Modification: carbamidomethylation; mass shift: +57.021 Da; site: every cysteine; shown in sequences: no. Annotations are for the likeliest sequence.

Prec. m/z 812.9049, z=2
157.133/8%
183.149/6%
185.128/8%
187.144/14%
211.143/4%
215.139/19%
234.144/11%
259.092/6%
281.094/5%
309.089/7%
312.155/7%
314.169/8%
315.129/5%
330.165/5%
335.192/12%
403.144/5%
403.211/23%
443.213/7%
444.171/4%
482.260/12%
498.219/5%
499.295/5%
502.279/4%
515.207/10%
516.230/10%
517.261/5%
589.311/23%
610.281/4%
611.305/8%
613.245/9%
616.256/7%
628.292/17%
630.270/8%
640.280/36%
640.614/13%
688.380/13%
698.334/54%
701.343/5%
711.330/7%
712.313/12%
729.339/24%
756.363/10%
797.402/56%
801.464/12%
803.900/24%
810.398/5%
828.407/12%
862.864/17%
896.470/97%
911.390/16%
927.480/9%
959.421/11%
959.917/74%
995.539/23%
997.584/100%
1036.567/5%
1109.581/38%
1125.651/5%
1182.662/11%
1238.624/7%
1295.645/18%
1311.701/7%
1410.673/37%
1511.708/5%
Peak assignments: y2 +SK at 234.144, y3 +T at 335.192, y4 +F at 482.260, y5 +E at 611.305, y6 +S at 698.334, y7 +V at 797.402, y8 +V at 896.470, y9 +V at 995.539, y10 +N at 1109.581, y11 +E at 1238.624, y12 +G at 1295.645, y13 +D at 1410.673, y14 +T at 1511.708, y14^2 at 756.363, b2 +LT at 215.139, b3 +D at 330.165, b5 +GE at 516.230, b6 +N at 630.270, b7 +V at 729.339, b8 +V at 828.407, b9 +V at 927.480, b3-H2O at 312.155, b5-H2O at 498.219, b6-NH3 at 613.245, b7-H2O at 711.330, b7-NH3 at 712.313, b8-H2O at 810.398, a2 at 187.144, a7 at 701.343, precursor-H2O^2 at 803.900, int(TDGE) at 403.144
Possible identities:
- LTDGENVVVSEFTSK (prob. 0.99)
PTMs: none; Formula: C70H113N17O27; Precursor error: -2.4 ppm; Backbone bonds with an ion: 13 of 14; Measured neutral mass: 1623.795 Da

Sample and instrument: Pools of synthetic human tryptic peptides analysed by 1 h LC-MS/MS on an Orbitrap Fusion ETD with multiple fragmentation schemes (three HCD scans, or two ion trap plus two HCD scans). The method of fragmentation was HCD. Material: synthetic peptides.